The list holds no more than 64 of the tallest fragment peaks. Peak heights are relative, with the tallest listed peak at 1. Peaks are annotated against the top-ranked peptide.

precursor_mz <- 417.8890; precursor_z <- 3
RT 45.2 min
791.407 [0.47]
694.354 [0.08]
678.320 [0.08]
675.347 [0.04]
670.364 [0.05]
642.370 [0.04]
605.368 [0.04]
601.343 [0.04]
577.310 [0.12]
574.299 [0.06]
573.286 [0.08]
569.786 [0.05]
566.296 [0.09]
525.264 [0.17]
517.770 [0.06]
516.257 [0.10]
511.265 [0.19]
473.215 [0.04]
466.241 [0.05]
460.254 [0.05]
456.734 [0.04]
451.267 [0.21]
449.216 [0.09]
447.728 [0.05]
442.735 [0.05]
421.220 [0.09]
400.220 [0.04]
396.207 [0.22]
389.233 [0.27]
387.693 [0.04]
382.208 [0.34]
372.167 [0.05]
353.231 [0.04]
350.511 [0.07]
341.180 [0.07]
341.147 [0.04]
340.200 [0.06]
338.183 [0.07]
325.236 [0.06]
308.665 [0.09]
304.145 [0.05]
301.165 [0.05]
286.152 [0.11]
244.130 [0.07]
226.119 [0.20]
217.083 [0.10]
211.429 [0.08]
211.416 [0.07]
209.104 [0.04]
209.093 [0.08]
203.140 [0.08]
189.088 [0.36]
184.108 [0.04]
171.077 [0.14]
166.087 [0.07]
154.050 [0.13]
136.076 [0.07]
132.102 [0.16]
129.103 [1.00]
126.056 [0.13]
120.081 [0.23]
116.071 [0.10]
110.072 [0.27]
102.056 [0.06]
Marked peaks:
ion	m/z
y(1) +L	132.102
y(2) +A	203.140
y(3) +H	340.200
y(5) +SF	574.299
y(6) +T	675.347
b(2) +RE	286.152
b(3) +Y	449.216
b(4) +K	577.310
b(7)++ +TSF	456.734
b(8)++ +H	525.264
b(7)-H2O++	447.728
b(8)-H2O++	516.257
a(3)	421.220
SFH internal	372.167
TSFH internal	473.215
E immonium	102.056
H immonium	110.072
F immonium	120.081
Y immonium	136.076
Best hit: REYKTSFHAL (99%)
Chemical formula: C57H86N16O16; Monoisotopic mass: 1250.6408 Da; Explained intensity: 25%; Source protein: Mitochondrial 2-oxoglutarate/malate carrier protein (SLC25A11, Q02978); Position in protein: 59-68; Order not fixed by the main ion series: R1-E2, S6-F7

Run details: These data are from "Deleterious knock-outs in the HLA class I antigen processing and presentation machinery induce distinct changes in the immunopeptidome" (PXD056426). Origin (species): Homo sapiens. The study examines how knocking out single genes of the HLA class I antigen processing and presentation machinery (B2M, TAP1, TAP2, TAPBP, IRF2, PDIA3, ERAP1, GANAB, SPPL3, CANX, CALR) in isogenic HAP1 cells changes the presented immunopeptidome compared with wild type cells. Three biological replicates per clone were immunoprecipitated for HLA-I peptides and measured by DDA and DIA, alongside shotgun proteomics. Sample details: strain: HAP1; material: cultured cells; extract: HLA class I immunopeptides (W6/32 immunoprecipitation). Take into account that no protease digestion was applied to these peptides. Acquisition: HCD on Q Exactive HF.